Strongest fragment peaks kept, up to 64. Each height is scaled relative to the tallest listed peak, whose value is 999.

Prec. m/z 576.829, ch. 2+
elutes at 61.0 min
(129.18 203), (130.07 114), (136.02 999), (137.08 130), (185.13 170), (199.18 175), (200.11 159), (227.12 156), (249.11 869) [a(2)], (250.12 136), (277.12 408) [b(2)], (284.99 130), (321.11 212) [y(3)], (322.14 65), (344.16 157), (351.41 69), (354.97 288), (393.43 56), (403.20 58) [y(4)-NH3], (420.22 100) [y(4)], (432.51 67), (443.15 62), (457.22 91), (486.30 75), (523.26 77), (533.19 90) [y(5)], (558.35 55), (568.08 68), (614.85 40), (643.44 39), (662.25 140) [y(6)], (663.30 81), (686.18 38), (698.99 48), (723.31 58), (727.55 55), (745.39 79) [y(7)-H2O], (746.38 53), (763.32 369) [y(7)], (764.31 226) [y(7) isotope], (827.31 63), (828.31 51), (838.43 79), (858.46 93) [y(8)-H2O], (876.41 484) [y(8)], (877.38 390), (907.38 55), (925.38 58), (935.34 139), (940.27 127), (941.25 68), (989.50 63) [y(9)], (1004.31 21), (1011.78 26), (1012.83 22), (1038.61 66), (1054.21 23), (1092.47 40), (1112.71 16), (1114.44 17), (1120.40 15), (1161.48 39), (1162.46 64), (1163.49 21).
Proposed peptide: YLITELVSSK
Estimated confidence: 99%
Elemental formula: C53H89N11O17
Matched intensity: 37%

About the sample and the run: Biological source: Xenopus laevis. The sample: material: egg extract; extract: biotinylated H3.3 N-terminal tail peptide pull-down, streptavidin beads. Proteins were digested with trypsin. MS/MS on Orbitrap Fusion, fragmentation by HCD. Expect fragment mass errors of up to 0.5 m/z.